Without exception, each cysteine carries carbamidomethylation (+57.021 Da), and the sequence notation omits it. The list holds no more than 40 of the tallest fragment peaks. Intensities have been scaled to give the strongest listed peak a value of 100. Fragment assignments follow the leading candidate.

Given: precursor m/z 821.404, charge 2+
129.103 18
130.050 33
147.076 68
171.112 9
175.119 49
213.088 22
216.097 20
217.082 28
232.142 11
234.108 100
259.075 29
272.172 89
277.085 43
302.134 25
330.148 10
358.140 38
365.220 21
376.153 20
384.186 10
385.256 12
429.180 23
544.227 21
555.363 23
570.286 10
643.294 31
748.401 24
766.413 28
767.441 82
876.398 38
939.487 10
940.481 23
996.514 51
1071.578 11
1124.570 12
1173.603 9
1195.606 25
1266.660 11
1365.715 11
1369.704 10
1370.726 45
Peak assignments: y1 +R at 175.119, y2 +P at 272.172, y3 +L at 385.256, y5 +AV at 555.363, y7 +PD at 767.441, y9 +GD at 939.487, y10 +G at 996.514, y11 +Q at 1124.570, y12 +A at 1195.606, y14 +VA at 1365.715, b2 +EM[Oxidation] at 277.085, b3 +V at 376.153, b2-CH4SO at 213.088, b2-H2O at 259.075, b3-H2O at 358.140, b4-H2O at 429.180, int. VA at 171.112
Peptide call: EM[Oxidation]VAAQGGDPDAVLPR
Confidence in the match: 0.90
PTMs: oxidation on M2 | Calculated mass: 1640.7828 Da | Matched intensity: 48% | Backbone bonds with an ion: 11 of 15 | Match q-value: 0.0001 | Protein: Thymidine phosphorylase (deoA, Q0RRG3) | Neutral mass: 1640.793 Da | Residues the ladder does not order: E1-M2, G8-D9, P10-D11, A12-V13

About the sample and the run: Species sampled: Frankia alni ACN14a. Conditions of this sample: strain: ACN14a. Peptides were generated by digestion with trypsin. For these measurements the instrument was Q Exactive.